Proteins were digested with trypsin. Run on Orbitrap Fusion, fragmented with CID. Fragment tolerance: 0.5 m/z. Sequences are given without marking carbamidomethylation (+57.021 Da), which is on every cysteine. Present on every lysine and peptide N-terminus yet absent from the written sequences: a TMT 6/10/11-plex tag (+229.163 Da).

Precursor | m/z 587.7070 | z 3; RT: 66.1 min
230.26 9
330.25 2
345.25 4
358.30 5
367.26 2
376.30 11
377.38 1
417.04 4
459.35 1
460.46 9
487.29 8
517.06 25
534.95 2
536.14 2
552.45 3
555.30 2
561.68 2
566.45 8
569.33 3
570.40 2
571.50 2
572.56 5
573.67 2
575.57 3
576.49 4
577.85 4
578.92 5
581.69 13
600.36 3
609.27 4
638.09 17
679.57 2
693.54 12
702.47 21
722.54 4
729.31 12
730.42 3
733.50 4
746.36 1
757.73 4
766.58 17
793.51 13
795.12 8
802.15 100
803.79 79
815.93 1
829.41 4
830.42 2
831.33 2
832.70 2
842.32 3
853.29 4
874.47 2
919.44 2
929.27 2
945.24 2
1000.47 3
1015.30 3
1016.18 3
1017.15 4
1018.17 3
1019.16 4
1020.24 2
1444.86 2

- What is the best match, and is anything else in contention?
  QELELSVKK
Reliability: 0.99

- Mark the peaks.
  330.25 a1+ | 376.30 y1+ | 377.38 y1+ M+1 | 417.04 y3++ | 460.46 y4++ | 487.29 b2+ | 517.06 y5++ | 600.36 b3+ | 638.09 y7++ | 693.54 b8++ or y8-H2O++ | 702.47 y8++ | 729.31 b4+ | 730.42 b4+ M+1 | 733.50 y2+ | 832.70 y3+ | 842.32 b5+